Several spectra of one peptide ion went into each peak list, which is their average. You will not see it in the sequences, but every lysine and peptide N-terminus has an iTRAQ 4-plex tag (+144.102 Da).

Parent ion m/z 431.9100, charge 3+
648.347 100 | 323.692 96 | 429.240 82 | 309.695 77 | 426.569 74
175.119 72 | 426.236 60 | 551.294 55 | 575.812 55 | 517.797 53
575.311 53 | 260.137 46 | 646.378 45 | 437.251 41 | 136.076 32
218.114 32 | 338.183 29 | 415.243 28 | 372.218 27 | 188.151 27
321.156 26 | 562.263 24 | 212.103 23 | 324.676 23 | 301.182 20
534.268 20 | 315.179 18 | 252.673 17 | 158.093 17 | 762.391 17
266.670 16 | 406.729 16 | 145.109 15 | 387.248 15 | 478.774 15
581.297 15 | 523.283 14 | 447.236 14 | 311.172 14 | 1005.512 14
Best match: DKNPNVYR
Match confidence: 99%
Other possibilities: none found
Mods: only the fixed ones; Chemical formula: C51[13C]6H92N16[15N]2O16; Monoisotopic mass: 1292.7081 Da; Share of listed intensity explained: 72%
Peak annotations:
y1	175.119
y2	338.183
y3	437.251
y4	551.294
y5	648.347
y5^2	324.676
y6	762.391
y7^2	517.797
b1	260.137
b2^2	266.670
b3	646.378
b3^2	323.692
b4^2	372.218
b5^2	429.240
b6^2	478.774
y1-17	158.093
y2-17	321.156
y4-17	534.268
b3-17^2	315.179
precursor-17^3	426.236
int. NP	212.103
int. PNV	311.172
int. KN	387.248
Y immonium	136.076
tag ion	145.109
precursor-17^3+i	426.569

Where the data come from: Organism(s): Plasmodium falciparum. Peptide fragmentation: HCD.